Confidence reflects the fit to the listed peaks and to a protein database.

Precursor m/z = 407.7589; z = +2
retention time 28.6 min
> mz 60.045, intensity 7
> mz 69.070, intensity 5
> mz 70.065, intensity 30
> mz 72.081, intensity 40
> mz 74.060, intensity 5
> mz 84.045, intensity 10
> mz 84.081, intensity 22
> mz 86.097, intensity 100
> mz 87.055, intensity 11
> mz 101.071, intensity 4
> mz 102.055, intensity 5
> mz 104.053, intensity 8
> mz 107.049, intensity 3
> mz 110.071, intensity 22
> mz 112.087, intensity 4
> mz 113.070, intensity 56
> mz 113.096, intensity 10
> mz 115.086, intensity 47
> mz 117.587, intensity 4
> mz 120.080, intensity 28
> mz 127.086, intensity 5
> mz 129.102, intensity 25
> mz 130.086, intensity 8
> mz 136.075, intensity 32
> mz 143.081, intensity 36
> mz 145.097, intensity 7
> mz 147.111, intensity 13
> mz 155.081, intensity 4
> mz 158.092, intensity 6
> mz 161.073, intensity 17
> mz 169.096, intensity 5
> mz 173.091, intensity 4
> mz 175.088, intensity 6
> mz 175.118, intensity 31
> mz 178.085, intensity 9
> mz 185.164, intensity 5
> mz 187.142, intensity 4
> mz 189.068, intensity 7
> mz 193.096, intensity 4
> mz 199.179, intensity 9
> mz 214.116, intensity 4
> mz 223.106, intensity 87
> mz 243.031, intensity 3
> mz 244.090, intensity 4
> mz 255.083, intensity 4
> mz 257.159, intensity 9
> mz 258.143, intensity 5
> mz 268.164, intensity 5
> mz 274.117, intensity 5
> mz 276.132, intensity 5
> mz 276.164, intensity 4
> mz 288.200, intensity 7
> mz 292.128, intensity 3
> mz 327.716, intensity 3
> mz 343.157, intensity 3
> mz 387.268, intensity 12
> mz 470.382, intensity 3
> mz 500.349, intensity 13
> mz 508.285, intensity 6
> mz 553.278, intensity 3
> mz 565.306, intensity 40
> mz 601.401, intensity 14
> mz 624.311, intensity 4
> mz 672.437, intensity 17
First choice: AAATLVLR - 99%
Mods: none; Calculated monoisotopic mass: 813.5072 Da; Mass error: -4.9 ppm; Protein: Putative Nucleotidyl transferase (NITMOv2_3740, A0A0K2GGR4); Protein positions: 126-133; Neutral mass: 813.503 Da
Explained peaks:
72.08 → immonium V
74.06 → immonium T
86.10 → immonium L/I
112.09 → immonium R-NH3
115.09 → a2
143.08 → b2
158.09 → y1-NH3
175.12 → y1
214.12 → b3
288.20 → y2
327.72 → y6-H2O++
387.27 → y3
500.35 → y4
601.40 → y5
672.44 → y6

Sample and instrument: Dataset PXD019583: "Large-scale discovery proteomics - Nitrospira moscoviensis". Origin (species): Nitrospira moscoviensis. Recorded for this sample: run type: fraction series; strain: M-1; genome: NZ_CP011801.1; material: cells; medium: NOB mineral salts medium with nitrite; setting: membrane bioreactor, steady state; extract: soluble protein fraction, high pH reversed-phase fractionated; fraction: high pH fraction 4. The protein sample was treated with trypsin for digestion. These spectra were measured on Q Exactive.